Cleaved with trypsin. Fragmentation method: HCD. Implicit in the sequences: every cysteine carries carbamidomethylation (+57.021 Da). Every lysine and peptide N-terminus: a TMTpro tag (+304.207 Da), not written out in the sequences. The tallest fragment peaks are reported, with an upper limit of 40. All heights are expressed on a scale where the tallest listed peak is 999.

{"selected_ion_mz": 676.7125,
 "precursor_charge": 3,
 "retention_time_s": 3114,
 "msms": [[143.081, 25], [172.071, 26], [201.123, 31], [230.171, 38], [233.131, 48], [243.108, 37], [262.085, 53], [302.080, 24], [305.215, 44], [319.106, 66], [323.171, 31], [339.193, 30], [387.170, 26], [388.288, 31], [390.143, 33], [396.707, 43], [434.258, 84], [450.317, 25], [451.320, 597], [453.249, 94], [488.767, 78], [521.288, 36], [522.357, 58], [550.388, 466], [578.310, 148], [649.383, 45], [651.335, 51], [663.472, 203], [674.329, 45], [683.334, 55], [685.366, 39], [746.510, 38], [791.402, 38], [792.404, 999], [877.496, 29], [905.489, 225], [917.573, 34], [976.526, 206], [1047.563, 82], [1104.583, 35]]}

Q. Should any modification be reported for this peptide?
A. The answer is yes: oxidation on M11.

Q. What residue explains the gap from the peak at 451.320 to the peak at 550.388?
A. Gap of 99.068 observed, consistent with residue mass 99.068 for valine (V).

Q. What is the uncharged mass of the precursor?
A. 2027.116 Da, where the mass equals 3 times (m/z − 1.00728).

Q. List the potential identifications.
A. ESGVDIAAGNM[+15.9949]LVK (prob. 99%)

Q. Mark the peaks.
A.
m/z 143.081: int(AA)
m/z 172.071: int(GN)
m/z 243.108: int(AGN)
m/z 262.085: int(NM[+15.9949])
m/z 305.215: cleaved tag
m/z 319.106: int(GNM[+15.9949])
m/z 390.143: int(AGNM[+15.9949])
m/z 434.258: b1
m/z 451.320: y1
m/z 521.288: b2
m/z 550.388: y2
m/z 578.310: b3
m/z 663.472: y3
m/z 746.510: y4-CH4SO
m/z 792.404: b5
m/z 877.496: a6
m/z 905.489: b6
m/z 917.573: y6-CH4SO
m/z 976.526: b7
m/z 1047.563: b8
m/z 1104.583: b9

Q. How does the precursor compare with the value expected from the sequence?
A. A theoretical m/z of 676.7146 puts the error at -3.0 ppm.